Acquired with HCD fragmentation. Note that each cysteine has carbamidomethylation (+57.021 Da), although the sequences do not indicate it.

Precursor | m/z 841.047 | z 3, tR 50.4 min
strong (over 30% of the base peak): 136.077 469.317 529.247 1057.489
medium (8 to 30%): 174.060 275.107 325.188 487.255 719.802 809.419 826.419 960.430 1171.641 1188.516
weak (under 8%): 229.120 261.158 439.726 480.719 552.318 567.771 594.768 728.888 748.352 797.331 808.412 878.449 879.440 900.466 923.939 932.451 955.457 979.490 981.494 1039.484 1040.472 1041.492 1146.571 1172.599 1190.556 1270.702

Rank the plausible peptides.
(ac)-MTPVQNLEQSYMPPDSSSPENK, probability 0.99

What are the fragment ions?
1057.489 is y10+; 529.247 is y10++; 136.077 is imm Y; 960.430 is y9+; 1188.516 is y11+; 487.255 is y4+; 826.419 is b7+; 275.107 is b2+; 325.188 is PVQ internal; 174.060 is b1+; 1039.484 is y10-H2O+; 552.318 is PVQNL internal; 261.158 is y2+; 748.352 is y7+; 1040.472 is y10-NH3+; 955.457 is b8+; 480.719 is y9++; 808.412 is b7-H2O+; 594.768 is y11++

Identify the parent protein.
Interleukin-1 receptor-associated kinase 4 (IRAK4, Q9NWZ3), residues 135 to 156.

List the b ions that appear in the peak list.
b1, b2, b7 and b8.

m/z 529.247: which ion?
The peak at m/z 529.247 belongs to y10++, i.e. the last 10 residues (PPDSSSPENK), charge 2+.